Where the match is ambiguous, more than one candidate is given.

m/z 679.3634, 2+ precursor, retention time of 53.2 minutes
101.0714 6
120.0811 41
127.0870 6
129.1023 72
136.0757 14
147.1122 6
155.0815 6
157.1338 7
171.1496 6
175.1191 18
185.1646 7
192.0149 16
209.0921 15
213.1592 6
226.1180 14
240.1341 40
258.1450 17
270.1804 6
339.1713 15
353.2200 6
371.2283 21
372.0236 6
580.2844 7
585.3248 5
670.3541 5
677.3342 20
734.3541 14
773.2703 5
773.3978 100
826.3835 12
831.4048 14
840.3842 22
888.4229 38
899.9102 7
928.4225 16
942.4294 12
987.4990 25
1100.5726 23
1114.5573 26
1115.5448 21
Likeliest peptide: EKLVDPQEMLR (0.99)
Modifications: none | Calculated mass: 1356.7071 Da | Share of listed intensity explained: 46% | Bond coverage: 5 of 10 | Precursor neutral mass: 1356.712 Da
Peak identities: y6 773.3978, b2-H2O 240.1341, y7 888.4229, y8 987.4990, y9 1100.5726, b3 371.2283, y1 175.1191, b2 258.1450, internal PQ 226.1180, internal LV-CO 185.1646, b3-H2O 353.2200, internal LV 213.1592, immonium Q 101.0714, p-H2O++ 670.3541, b5 585.3248

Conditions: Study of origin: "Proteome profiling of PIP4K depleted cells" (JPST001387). The sample comes from Homo sapiens. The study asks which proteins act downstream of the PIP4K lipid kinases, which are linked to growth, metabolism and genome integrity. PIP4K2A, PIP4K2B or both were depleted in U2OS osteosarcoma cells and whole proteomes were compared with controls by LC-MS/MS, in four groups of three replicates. The peptides result from digestion with trypsin. Acquired on Q Exactive.